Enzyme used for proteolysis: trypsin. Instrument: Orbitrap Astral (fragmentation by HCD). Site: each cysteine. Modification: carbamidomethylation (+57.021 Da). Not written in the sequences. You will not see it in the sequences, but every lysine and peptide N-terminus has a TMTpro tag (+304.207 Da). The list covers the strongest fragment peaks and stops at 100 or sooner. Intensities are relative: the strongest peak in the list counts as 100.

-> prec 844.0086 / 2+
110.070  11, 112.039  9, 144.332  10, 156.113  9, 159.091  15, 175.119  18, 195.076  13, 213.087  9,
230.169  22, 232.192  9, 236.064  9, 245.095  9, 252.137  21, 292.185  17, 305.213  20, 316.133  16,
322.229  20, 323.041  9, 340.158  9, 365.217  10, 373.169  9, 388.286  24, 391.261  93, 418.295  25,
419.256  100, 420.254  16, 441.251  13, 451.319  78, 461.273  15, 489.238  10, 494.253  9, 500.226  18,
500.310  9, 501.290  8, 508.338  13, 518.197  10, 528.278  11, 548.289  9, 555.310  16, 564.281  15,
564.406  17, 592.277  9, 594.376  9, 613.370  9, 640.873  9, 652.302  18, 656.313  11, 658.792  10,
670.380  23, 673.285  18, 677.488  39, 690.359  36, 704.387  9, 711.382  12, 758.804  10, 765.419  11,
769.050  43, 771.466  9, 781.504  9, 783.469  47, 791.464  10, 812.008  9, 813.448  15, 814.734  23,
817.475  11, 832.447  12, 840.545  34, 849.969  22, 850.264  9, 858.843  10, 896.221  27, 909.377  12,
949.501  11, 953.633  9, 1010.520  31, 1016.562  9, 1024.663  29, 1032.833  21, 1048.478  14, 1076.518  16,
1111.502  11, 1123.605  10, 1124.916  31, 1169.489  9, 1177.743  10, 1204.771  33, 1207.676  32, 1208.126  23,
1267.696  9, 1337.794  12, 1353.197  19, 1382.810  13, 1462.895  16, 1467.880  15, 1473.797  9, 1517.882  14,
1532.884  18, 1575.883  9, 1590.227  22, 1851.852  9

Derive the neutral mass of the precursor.
Mass (neutral) 1686.003 Da, computed as (m/z − 1.00728) × 2.

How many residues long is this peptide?
Its length is 9 residues.

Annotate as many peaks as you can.
m/z 451.319: y1
m/z 564.406: y2
m/z 677.488: y3
m/z 840.545: y4
m/z 953.633: y5
m/z 1024.663: y6
m/z 419.256: b1
m/z 1010.520: b6
m/z 1123.605: b7
m/z 670.380: b4-64
m/z 783.469: b5-64
m/z 391.261: a1
m/z 812.008: parent-64^2
m/z 316.133: PM(+15.99)A internal
m/z 461.273: ALYI internal
m/z 592.277: PM(+15.99)ALY internal
m/z 305.213: tag ion

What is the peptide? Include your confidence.
NPM(+15.99)ALYILK 0.99

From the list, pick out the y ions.
y1, y2, y3, y4, y5 and y6.

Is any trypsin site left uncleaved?
No, none.